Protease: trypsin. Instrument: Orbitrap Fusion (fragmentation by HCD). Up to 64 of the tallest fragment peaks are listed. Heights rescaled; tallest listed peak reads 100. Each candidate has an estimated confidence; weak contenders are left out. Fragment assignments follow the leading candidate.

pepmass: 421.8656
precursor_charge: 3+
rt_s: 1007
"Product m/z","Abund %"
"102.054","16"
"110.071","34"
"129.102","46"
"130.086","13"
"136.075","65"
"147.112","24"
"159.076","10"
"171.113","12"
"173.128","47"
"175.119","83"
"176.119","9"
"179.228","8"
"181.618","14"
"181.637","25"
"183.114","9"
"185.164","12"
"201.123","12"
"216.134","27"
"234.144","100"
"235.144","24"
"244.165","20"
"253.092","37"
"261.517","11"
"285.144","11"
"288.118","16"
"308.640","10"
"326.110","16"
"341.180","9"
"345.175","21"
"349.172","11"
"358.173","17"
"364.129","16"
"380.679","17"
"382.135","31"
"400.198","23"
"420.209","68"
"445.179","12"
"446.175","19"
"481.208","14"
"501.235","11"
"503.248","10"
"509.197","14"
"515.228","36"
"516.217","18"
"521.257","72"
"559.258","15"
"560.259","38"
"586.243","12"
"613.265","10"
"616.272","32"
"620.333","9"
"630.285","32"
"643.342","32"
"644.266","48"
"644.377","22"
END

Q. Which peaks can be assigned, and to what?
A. 147.112 y1 +K; 234.144 y2 +S; 420.209 y4 +GE; 521.257 y5 +T; 620.333 y6 +V; 501.235 y9(2+) +HDE; 400.198 b3 +YVH; 515.228 b4 +D; 644.266 b5 +E; 129.102 y1-H2O; 130.086 y1-NH3; 216.134 y2-H2O; 345.175 y3-H2O; 503.248 y5-H2O; 235.144 a2; 616.272 a5; 159.076 internal TG; 173.128 internal VT-CO; 183.114 internal VT-H2O; 201.123 internal VT; 253.092 internal HD; 288.118 internal TGE; 382.135 internal HDE; 481.208 internal VHDE; 102.054 immonium E; 110.071 immonium H; 136.075 immonium Y

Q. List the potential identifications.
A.
1. YVHDEVTGESK (confidence 0.99)

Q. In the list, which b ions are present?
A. b3, b4 and b5.